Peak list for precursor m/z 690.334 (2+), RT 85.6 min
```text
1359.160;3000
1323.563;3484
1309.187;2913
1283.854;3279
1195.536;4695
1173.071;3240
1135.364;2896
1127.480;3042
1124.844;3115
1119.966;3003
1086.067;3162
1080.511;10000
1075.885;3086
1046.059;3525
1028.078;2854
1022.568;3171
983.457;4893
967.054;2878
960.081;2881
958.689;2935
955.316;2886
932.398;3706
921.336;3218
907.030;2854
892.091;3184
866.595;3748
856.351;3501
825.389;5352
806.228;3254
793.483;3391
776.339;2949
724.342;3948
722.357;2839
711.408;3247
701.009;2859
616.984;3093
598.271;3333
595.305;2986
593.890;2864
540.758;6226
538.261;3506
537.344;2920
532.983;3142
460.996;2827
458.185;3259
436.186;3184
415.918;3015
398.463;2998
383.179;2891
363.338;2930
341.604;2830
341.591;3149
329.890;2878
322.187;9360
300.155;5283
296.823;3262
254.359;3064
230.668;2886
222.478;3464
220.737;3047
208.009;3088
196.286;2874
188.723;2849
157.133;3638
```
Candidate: LADPSATWTDFR
Estimated probability: 99%
Chemical formula: C62H90N16O20 | Theoretical neutral mass: 1378.6517 Da | Bond coverage: 7 of 11 | Protein match: 3,4-dihydroxy-2-butanone-4-phosphate synthase (CHLRE_14g620350v5, A0A2K3CXZ7) | Neutral mass: 1378.653 Da | Order not shown by the fragments: L1-A2, S5-A6, T9-D10, F11-R12
Labelled peaks: 322.19 is y2; 538.26 is y4; 724.34 is y5; 825.39 is y6; 983.46 is y8; 1080.51 is y9; 540.76 is y9^2+; 1195.54 is y10; 598.27 is y10^2+; 300.16 is b3; 157.13 is a2

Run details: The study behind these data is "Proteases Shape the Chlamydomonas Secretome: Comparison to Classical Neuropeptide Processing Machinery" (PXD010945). Source species: Chlamydomonas reinhardtii. Experimental condition: material: soluble secretome of mating gametes; extract: SDS-PAGE gel slice, tryptic digest. Digestion: trypsin. Instrument of acquisition: Orbitrap Fusion.